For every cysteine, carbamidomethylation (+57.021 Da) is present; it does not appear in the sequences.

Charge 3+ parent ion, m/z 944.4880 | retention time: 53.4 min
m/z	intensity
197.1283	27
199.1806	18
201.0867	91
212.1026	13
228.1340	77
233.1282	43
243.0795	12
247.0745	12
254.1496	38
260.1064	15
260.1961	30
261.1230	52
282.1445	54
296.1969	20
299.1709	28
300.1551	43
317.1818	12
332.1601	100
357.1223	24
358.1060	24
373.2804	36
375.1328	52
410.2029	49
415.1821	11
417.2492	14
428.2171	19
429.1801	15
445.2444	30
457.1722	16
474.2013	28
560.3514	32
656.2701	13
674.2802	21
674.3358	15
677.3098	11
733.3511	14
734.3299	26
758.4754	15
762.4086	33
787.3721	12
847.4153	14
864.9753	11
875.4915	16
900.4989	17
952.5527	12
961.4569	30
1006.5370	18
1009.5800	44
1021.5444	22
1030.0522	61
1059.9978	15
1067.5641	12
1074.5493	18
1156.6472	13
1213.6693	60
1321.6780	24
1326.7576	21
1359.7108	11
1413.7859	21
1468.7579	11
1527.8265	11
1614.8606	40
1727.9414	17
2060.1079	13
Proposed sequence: EAVQMDVPYALSNSLGFGGHNASILLK - near certain, 99%
Mods: none | Matched intensity: 67% | Cleavages seen: 17 of 26 | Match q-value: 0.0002 | Protein match: 3-oxoacyl-[acyl-carrier-protein] synthase 2 (fabF, A0AAQ2Z629) | Observed mass: 2830.442 Da | Order not fixed by the main ion series: E1-A2, M5-D6, P8-A10, G19-H20, N21-I24, L26-K27
Ions assigned:
m/z 260.1961: y2+
m/z 373.2804: y3+
m/z 758.4754: y7+
m/z 952.5527: y9+
m/z 1009.5800: y10+
m/z 1156.6472: y11+
m/z 1213.6693: y12+
m/z 1326.7576: y13+
m/z 1413.7859: y14+
m/z 1527.8265: y15+
m/z 1614.8606: y16+
m/z 1727.9414: y17+
m/z 1030.0522: y20++
m/z 201.0867: b2+
m/z 300.1551: b3+
m/z 428.2171: b4+
m/z 674.2802: b6+
m/z 1021.5444: y20-NH3++
m/z 282.1445: b3-H2O+
m/z 410.2029: b4-H2O+
m/z 656.2701: b6-H2O+
m/z 197.1283: int(VP)
m/z 228.1340: int(VQ)
m/z 233.1282: int(PY-CO)
m/z 247.0745: int(MD)
m/z 260.1064: int(QM)
m/z 261.1230: int(PY)
m/z 299.1709: int(AVQ)
m/z 332.1601: int(PYA)
m/z 375.1328: int(QMD)
m/z 445.2444: int(PYAL)
m/z 474.2013: int(VQMD)

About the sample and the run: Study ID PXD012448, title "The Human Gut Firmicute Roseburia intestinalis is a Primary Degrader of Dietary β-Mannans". Sample source (organism): Roseburia intestinalis L1-82. Sample conditions: strain: L1-82; genome: PRJNA30005; medium: YCFA with 0.5% acetylated galactoglucomannan; time: mid-exponential phase. Proteolytic enzyme: trypsin. Instrument and fragmentation method: Q Exactive, HCD.